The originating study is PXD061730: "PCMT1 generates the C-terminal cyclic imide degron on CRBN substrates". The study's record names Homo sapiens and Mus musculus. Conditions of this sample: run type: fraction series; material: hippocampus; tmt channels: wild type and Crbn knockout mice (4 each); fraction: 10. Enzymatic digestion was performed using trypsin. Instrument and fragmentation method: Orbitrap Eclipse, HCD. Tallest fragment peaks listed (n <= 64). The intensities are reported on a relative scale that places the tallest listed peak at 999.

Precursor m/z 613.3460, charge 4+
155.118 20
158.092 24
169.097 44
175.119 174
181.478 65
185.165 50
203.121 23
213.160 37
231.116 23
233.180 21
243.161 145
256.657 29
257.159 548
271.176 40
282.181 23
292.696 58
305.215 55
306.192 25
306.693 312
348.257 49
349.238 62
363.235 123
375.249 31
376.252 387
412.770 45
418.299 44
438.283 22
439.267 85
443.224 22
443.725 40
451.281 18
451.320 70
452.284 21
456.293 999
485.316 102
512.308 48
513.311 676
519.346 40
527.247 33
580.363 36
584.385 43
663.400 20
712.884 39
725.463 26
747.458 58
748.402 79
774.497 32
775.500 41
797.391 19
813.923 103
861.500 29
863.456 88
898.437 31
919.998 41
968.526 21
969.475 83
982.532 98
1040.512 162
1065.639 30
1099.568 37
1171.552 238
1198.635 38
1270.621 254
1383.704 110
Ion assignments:
ion	m/z
y1 +R	175.119
y4 +PAL	456.293
y9	982.532
y13²⁺	712.884
y14²⁺ +A	748.402
y15²⁺ +M	813.923
y16²⁺ +V	863.456
y17²⁺ +I	919.998
b1 +[+304.2071]-A	376.252
b2 +H	513.311
b2²⁺	257.159
b3²⁺ +V	306.693
b4 +I	725.463
b4²⁺	363.235
b5²⁺ +V	412.770
y1-NH3	158.092
y2-NH3	271.176
y4-H2O	438.283
y4-NH3	439.267
a1	348.257
a2	485.316
a3	584.385
internal PA	169.097
internal VI-CO	185.165
internal VM-CO	203.121
internal VI	213.160
internal VM	231.116
internal PAL	282.181
internal PNSID	527.247
intact tag	305.215
Candidate peptides:
1) [+304.2071]-AHVIVMAATNRPNSIDPALR (prob. 0.99)
Mods: a TMTpro tag on the N-terminus
Theoretical neutral mass: 2449.3548 Da
Precursor mass error: +0.0 ppm
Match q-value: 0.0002
Protein: Transitional endoplasmic reticulum ATPase (VCP, P55072)
Residues: 339-358
Organism: Homo sapiens
Neutral mass: 2449.355 Da